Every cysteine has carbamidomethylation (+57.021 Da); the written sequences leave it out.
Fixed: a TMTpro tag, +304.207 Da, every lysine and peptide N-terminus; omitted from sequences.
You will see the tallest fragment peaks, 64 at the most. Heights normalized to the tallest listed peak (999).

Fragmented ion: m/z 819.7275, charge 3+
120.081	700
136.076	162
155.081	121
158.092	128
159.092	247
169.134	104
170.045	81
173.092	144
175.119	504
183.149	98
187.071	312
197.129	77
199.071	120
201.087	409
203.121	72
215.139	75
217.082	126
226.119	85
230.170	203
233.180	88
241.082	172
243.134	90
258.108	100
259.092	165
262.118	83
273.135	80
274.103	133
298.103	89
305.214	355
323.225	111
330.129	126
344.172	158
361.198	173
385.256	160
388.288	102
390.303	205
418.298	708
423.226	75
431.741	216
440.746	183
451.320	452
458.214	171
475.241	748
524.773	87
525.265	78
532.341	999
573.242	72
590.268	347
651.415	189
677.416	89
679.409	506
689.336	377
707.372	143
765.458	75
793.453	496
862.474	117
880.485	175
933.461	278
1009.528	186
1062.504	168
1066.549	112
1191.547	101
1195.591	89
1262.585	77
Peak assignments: imm. F 120.081; y1-NH3 158.092; imm. W 159.092; int. EA-CO 173.092; y1 175.119; int. EG 187.071; int. SE-H2O 199.071; int. EA 201.087; int. EL-CO 215.139; int. SE 217.082; int. EE-H2O 241.082; int. EL 243.134; int. GEA 258.108; int. EE 259.092; int. NF 262.118; int. SEG 274.103; tag ion 305.214; int. EAE 330.129; y2-NH3 344.172; y2 361.198; a1 390.303; b1 418.298; y3-NH3 458.214; y3 475.241; b2 532.341; y4-NH3 573.242; y4 590.268; a3 651.415; b3 679.409; y5 689.336; a4 765.458; b4 793.453; b5-H2O 862.474; b5 880.485; y7 933.461; b6 1009.528; y8 1062.504; b7 1066.549; y9 1191.547; b8 1195.591; y10 1262.585
Best candidate: LNFNSEGEAEELMVDNWR, 0.99
Elemental formula: C100[13C]7H162N26[15N]2O36S
Explained intensity: 78%
Cleavages seen: 16 of 17
Source protein: Carbonic anhydrase 2 (Ca2, P27139)
Protein positions: 228-245
Taxon: Rattus norvegicus
Neutral mass: 2456.161 Da
Order taken from the database: L12-M13

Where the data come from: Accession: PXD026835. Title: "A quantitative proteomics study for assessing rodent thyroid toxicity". Derived from Rattus norvegicus. Recorded for this sample: strain: Wistar (RjHan:WI), male; material: liver; fraction: 2. The protein sample was treated with trypsin for digestion. MS/MS on Q Exactive HF, fragmentation by HCD.